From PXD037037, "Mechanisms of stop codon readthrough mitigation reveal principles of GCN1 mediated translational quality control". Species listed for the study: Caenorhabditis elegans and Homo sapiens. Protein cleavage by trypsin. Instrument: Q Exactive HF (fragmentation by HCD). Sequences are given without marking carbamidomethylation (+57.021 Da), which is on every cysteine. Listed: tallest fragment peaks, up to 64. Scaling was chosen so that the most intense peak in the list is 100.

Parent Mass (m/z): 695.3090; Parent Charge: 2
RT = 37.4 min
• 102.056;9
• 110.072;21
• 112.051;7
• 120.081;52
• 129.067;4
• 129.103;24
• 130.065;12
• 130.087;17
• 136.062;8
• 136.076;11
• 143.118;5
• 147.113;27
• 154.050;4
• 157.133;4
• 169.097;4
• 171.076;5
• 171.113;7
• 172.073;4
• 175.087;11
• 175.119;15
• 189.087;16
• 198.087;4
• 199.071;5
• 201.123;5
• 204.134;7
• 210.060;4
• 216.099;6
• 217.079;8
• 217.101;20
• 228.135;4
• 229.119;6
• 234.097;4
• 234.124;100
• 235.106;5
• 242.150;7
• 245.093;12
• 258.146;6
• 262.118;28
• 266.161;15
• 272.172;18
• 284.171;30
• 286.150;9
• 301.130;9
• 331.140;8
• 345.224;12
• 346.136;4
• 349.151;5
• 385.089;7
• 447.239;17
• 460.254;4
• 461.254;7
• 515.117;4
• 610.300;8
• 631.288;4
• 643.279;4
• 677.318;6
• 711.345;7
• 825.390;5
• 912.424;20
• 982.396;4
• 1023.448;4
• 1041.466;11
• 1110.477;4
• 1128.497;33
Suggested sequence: NFSESNTYYHK
Confidence: firm
Calculated mass: 1388.5997 Da; Backbone bonds with an ion: 9 of 10; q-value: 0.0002; Protein match: Probable mitochondrial import inner membrane translocase subunit tin-44 (tin-44, O02161); Order not shown by the fragments: N1-F2
Peak identities:
102.056 → E immonium
110.072 → H immonium
120.081 → F immonium
129.103 → y(1)-H2O+
130.087 → y(1)-NH3+
136.076 → Y immonium
147.113 → y(1)+
198.087 → int. NT-H2O
216.099 → int. NT
234.124 → a(2)+
235.106 → int. FS
245.093 → b(2)-NH3+
262.118 → b(2)+
266.161 → y(2)-H2O+
284.171 → y(2)+
301.130 → int. YH
331.140 → b(3)-H2O+
349.151 → b(3)+
447.239 → y(3)+
610.300 → y(4)+
711.345 → y(5)+
825.390 → y(6)+
912.424 → y(7)+
1023.448 → y(8)-H2O+
1041.466 → y(8)+
1110.477 → y(9)-H2O+
1128.497 → y(9)+